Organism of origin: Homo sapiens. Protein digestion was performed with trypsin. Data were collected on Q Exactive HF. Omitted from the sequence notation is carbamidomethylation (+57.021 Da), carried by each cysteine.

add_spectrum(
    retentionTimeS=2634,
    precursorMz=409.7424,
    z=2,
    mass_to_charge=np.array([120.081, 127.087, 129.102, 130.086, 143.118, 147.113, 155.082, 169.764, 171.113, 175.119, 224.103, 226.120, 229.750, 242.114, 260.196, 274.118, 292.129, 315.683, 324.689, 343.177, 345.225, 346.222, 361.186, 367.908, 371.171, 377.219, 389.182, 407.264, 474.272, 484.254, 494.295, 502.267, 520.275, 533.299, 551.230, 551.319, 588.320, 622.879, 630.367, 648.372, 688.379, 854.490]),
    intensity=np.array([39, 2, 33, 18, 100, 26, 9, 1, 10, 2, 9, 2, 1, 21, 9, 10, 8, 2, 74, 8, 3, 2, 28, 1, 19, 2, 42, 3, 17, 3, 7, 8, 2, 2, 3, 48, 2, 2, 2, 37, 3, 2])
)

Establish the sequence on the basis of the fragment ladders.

With a charge of 2+, the precursor at m/z 409.7424 amounts to 817.470 Da as a neutral molecule.

The y-ion series, read from the C-terminus, with a start of 19.018 (water plus a proton):
y1 147.113: +128.095 = K
y2 260.196: +113.083 = L/I
y3 407.264: +147.068 = F
y4 494.295: +87.031 = S
y5 551.319: +57.024 = G
y6 648.372: +97.053 = P
Remainder from the last y ion to MH+: 170.11 = tentatively A + V, or G + L/I, order unknown

The steps fix (170.11 Da)PGSFLK, where a mass stands for residues that they leave open. Leu and Ile weigh the same, so both are written L.

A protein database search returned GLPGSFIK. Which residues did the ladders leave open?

170.11 Da is GL, whose residues add up to 170.106.
The whole peptide comes to 817.470 Da, against 817.470 measured.

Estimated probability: 99%
Matched peaks: y1 = 147.113 | y2 = 260.196 | y3 = 407.264 | y4 = 494.295 | y5 = 551.319 | y6 = 648.372 | y6 2+ = 324.689 | b2 = 171.113 | y1-H2O = 129.102 | y1-NH3 = 130.086 | y6-H2O = 630.367 | y6-H2O 2+ = 315.683 | a2 = 143.118 | int PG-CO = 127.087 | int PG = 155.082 | int PGS-H2O = 224.103 | int PGS = 242.114 | int GSF-H2O = 274.118 | int GSF = 292.129 | int PGSF = 389.182 | int PGSFI = 502.267 | imm. F = 120.081